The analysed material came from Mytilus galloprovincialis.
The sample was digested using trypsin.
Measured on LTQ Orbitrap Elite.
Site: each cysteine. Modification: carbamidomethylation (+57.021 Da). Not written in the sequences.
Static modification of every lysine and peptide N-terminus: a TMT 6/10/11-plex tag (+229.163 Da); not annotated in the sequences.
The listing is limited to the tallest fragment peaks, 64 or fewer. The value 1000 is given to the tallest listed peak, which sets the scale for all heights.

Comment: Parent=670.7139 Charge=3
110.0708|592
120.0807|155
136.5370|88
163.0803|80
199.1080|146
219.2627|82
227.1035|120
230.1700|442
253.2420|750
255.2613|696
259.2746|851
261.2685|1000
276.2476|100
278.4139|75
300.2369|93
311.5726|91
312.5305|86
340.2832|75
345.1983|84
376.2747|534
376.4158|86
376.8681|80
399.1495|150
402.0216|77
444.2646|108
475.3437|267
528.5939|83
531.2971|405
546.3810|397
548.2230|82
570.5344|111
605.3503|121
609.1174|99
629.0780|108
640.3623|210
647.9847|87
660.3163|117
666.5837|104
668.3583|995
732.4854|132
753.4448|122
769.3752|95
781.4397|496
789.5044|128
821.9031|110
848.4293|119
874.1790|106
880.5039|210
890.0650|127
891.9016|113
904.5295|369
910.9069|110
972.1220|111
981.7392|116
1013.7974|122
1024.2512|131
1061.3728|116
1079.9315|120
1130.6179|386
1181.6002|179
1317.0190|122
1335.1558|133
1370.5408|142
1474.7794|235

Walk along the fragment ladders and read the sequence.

The 3+ precursor ion, m/z 670.7139, has neutral mass 2009.120 Da.

In the y series, reading runs from the C-terminus and begins at water plus a proton (19.018):
y1 376.2747: +357.2569 = K(+229.16)
y2 475.3437: +99.0690 = V
y3 546.3810: +71.0373 = A
y5 732.4854: +186.1044 = a gap (could be S + V, in either order)
y6 789.5044: +57.0190 = G
y7 904.5295: +115.0251 = D
y9 1130.6179: +226.0884 = a gap (could be E + P, in either order)
From: last y ion; to: whole peptide (MH+); difference: 879.51 = an unread stretch

Reading from the N-terminal end, the b series starts at a proton (1.007):
b2 444.2646: +443.2573 = a gap (could be D + V, after taking off the terminal +229.16, in either order)
b3 531.2971: +87.0325 = S
b4 668.3583: +137.0612 = H
b5 781.4397: +113.0814 = L/I
b6 880.5039: +99.0642 = V

The steps fix <443.2573>SHLV<226.0884>DG<186.1044>AVK, where a mass stands for residues that they leave open. Read L as L or I.

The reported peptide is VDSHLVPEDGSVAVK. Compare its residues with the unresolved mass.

The gap of 443.2573 is (+229.16)-VD, calculated 443.258.
The gap of 226.0884 is PE, calculated 226.095.
The gap of 186.1044 is SV, calculated 186.100.
Total: 2009.120 Da calculated, 2009.120 Da from the precursor.

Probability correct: 99%
What each peak is:
imm(H)	110.0708
whole tag	230.1700
y1	376.2747
internal PEDG	399.1495
b2	444.2646
y2	475.3437
b3	531.2971
y3	546.3810
a4	640.3623
b4	668.3583
y5	732.4854
a5	753.4448
b5	781.4397
y6	789.5044
b6	880.5039
y7	904.5295
y9	1130.6179